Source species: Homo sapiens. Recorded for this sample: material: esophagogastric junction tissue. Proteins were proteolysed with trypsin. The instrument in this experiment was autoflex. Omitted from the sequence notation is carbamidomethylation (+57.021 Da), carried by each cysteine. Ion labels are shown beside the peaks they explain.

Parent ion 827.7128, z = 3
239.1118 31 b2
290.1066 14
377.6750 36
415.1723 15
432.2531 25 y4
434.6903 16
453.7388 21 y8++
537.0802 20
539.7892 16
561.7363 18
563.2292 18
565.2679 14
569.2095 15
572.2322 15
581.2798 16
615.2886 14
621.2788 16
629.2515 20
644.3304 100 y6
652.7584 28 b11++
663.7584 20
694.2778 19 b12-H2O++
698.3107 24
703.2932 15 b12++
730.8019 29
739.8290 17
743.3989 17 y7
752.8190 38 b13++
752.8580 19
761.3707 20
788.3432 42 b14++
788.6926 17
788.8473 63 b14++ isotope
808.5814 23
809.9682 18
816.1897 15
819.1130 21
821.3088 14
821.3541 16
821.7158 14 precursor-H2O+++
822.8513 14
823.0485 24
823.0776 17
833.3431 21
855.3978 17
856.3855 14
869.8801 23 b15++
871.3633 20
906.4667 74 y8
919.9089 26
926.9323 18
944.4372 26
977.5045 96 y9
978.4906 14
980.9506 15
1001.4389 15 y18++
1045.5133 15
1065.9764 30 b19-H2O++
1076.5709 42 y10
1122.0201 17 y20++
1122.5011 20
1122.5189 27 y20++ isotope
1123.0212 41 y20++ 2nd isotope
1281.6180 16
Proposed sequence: THIQDNHDGTYTVAYVPDVTGR plus a sodium ion in place of a proton (+21.982 Da), site not determined (prob. 40%)
Measured neutral mass: 2480.117 Da